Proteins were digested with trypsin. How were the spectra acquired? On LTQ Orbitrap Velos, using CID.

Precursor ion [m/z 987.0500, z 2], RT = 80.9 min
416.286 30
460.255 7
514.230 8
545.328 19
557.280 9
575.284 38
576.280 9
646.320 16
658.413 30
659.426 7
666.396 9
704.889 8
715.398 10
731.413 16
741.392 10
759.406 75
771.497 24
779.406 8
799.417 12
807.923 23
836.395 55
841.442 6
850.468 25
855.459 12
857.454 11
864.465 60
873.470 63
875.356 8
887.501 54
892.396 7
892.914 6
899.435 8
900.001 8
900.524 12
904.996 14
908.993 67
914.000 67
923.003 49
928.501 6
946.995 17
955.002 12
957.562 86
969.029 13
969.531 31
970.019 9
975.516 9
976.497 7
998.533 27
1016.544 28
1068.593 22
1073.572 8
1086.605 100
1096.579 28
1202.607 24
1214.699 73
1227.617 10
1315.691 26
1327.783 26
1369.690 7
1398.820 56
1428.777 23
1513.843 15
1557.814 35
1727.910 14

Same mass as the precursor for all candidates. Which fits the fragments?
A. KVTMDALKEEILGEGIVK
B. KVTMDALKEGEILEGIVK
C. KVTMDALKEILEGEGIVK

Candidate B.

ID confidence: 0.99
Assignments:
1086.605	y10
957.562	y9
759.406	b7
1214.699	y11
914.000	b17^2
873.470	y16^2
864.465	b16^2
1398.820	y13
887.501	b8
923.003	y17^2
575.284	b5
1557.814	b14
658.413	y6
416.286	y4
1016.544	b9
998.533	b9-H2O
1315.691	b12
1327.783	y12
771.497	y7
1202.607	b11
807.923	b15^2
1428.777	b13
1068.593	y10-H2O
545.328	y5
646.320	b6
731.413	a7
1513.843	y14
904.996	b17-H2O^2
1727.910	b16
855.459	b16-H2O^2
799.417	b15-NH3^2
741.392	b7-H2O
1073.572	b10
779.406	b14^2
460.255	b4